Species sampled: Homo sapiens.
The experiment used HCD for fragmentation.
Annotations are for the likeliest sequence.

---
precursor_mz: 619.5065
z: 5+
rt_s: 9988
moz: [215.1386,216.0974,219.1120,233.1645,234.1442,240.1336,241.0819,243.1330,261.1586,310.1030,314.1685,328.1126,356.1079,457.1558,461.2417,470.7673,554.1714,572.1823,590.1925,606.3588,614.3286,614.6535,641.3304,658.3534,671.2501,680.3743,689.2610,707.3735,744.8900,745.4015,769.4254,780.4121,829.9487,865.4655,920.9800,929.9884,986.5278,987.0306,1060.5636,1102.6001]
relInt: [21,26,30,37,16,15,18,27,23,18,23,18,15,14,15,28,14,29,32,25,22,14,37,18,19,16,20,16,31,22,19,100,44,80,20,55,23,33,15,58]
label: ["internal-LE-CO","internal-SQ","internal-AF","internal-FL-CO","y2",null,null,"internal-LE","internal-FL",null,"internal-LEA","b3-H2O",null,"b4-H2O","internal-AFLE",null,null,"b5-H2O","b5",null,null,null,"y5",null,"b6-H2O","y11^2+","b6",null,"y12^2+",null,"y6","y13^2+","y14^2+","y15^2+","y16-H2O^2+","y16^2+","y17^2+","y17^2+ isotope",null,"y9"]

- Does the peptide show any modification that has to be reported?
  No modifications to list.

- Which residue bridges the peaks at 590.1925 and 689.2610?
  Here the gap is 99.0685, a match for valine (V) with its residue mass of 99.0684.

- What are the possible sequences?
  ESEEDVSQAFLEAVAEEKPHVKPYFSK (prob. 0.99)

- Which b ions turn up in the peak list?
  b5 and b6.

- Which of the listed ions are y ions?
  y2, y5, y6, y9, y11, y12, y13, y14, y15, y16 and y17.

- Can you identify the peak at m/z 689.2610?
  The ion b6 gives the peak at m/z 689.2610; it corresponds to the first 6 residues (ESEEDV), charge 1+.

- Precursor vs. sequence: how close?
  The calculated m/z equals 619.5068; accordingly, the error equals -0.6 ppm.